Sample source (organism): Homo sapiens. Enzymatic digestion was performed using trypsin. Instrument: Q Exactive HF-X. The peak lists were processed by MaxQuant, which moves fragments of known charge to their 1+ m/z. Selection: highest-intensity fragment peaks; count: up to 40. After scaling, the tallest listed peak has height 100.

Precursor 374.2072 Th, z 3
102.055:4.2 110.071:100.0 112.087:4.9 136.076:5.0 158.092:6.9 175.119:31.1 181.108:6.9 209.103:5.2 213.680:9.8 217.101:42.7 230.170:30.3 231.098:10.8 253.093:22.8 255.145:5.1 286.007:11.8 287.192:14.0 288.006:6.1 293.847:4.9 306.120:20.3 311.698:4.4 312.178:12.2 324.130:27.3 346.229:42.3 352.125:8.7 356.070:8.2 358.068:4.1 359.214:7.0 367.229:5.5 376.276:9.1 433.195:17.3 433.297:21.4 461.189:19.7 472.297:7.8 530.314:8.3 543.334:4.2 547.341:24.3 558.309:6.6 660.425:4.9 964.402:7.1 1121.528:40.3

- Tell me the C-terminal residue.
  R = arginine.

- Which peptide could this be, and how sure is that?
  (+229.16)-ELAEHHR
Posterior probability: 95%
Other candidates: none found

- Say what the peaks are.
  175.119: y1+ | 312.178: y2+ | 359.214: b1+ | 472.297: b2+ | 543.334: b3+ | 158.092: y1-NH3+ | 102.055: imm E | 110.071: imm H | 112.087: imm R-NH3 | 230.170: whole tag

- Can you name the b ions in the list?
  b1, b2 and b3.

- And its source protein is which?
  Constitutive coactivator of peroxisome proliferator-activated receptor gamma (FAM120B, Q96EK7), residues 25 to 31.

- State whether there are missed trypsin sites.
  Zero.